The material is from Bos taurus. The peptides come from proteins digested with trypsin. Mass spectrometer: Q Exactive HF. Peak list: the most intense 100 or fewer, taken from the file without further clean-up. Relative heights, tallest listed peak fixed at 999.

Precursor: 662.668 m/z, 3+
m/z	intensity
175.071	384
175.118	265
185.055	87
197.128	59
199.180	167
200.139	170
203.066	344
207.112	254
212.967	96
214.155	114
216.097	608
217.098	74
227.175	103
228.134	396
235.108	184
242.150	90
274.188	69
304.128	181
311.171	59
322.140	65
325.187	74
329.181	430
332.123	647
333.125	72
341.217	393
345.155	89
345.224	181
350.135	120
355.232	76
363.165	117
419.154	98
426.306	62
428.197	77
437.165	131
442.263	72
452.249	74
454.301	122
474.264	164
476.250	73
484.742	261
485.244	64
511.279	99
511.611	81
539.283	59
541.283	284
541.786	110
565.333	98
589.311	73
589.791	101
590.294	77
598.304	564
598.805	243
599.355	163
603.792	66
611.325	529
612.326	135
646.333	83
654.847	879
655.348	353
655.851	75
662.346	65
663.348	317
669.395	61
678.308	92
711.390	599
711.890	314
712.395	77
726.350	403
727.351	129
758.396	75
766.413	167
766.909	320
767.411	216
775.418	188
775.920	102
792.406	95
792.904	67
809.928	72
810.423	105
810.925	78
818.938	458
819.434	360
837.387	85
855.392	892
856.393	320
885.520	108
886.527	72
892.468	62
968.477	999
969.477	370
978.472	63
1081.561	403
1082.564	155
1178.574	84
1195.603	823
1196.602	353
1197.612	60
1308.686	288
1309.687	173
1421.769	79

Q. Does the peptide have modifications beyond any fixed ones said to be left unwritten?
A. No modification to report.

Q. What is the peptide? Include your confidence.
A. DSFSQLINLLEDHEAVR
Confidence: high, 99%

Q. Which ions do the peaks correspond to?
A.
  175.12 y1
  274.19 y2
  345.22 y3
  474.26 y4
  611.33 y5
  726.35 y6
  855.39 y7
  428.20 y7^2
  968.48 y8
  484.74 y8^2
  1081.56 y9
  541.28 y9^2
  1195.60 y10
  598.30 y10^2
  1308.69 y11
  654.85 y11^2
  1421.77 y12
  711.39 y12^2
  775.42 y13^2
  818.94 y14^2
  892.47 y15^2
  203.07 b2
  350.14 b3
  437.17 b4
  678.31 b6
  837.39 y7-18
  1178.57 y10-17
  589.79 y10-17^2
  646.33 y11-17^2
  766.41 y13-18^2
  766.91 y13-17^2
  809.93 y14-18^2
  810.42 y14-17^2
  185.06 b2-18
  332.12 b3-18
  419.15 b4-18
  175.07 a2
  322.14 a3
  199.18 int LI-28
  200.14 int IN-28
  207.11 int SF-28
  214.16 int QL-28
  216.10 int SQ
  217.10 int SF-18
  227.18 int LI
  228.13 int IN
  235.11 int SF
  242.15 int QL
  311.17 int SQL-18
  329.18 int SQL
  341.22 int LIN
  345.16 int FSQ-18
  355.23 int QLI
  363.17 int FSQ
  442.26 int SQLI
  454.30 int LINL
  476.25 int FSQL
  333.13 b3-18+i
  485.24 y8^2+i
  541.79 y9^2+i
  590.29 y10-17^2+i
  598.81 y10^2+i
  612.33 y5+i
  655.35 y11^2+i
  655.85 y11^2+2i
  711.89 y12^2+i
  712.40 y12^2+2i
  727.35 y6+i
  767.41 y13-17^2+i
  775.92 y13^2+i
  810.93 y14-17^2+i
  819.43 y14^2+i
  856.39 y7+i
  969.48 y8+i
  1082.56 y9+i
  1196.60 y10+i
  1197.61 y10+2i
  1309.69 y11+i